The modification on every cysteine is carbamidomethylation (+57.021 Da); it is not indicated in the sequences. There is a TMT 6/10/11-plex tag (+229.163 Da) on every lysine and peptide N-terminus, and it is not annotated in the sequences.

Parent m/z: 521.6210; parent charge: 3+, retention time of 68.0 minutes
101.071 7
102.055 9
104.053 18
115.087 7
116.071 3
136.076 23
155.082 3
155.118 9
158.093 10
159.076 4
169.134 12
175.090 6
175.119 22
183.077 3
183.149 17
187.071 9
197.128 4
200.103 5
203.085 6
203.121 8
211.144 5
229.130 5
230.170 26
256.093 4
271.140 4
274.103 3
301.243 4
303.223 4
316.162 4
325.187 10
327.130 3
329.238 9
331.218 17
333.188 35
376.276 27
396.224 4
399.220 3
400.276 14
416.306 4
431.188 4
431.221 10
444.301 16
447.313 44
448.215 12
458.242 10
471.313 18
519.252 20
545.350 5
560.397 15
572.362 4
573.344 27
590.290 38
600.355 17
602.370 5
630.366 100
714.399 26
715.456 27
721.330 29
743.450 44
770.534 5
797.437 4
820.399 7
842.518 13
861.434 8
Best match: TIEGIVMAADSAR
Match confidence: 99%
Mods: only the fixed ones; Monoisotopic mass: 1561.8337 Da; Share of listed intensity explained: 62%; Backbone bonds with an ion: 11 of 12; Protein: Sarcalumenin (Srl, Q7TQ48); Protein's organism: Mus musculus; Order not fixed by the main ion series: S11-A12
Peak assignments: {"102.055": "imm. E", "104.053": "imm. M", "158.093": "y1-17", "159.076": "int(SA)", "175.090": "int(MA-28)", "175.119": "y1", "187.071": "int(EG)", "203.085": "int(MA)", "229.130": "y2-17", "230.170": "tag ion", "256.093": "int(ADS-18)", "274.103": "int(ADS)", "303.223": "a1", "316.162": "y3-17", "331.218": "b1", "333.188": "y3", "416.306": "a2", "431.188": "y4-17", "444.301": "b2", "448.215": "y4", "458.242": "y9-18^2", "519.252": "y5", "545.350": "a3", "573.344": "b3", "590.290": "y6", "602.370": "a4", "630.366": "b4", "715.456": "a5", "721.330": "y7", "743.450": "b5", "820.399": "y8", "842.518": "b6"}

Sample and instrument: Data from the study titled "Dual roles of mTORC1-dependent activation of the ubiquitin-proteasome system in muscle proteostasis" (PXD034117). The sample comes from Mus musculus. Sample conditions: material: skeletal muscle. enzyme=trypsin. Measured on Q Exactive HF.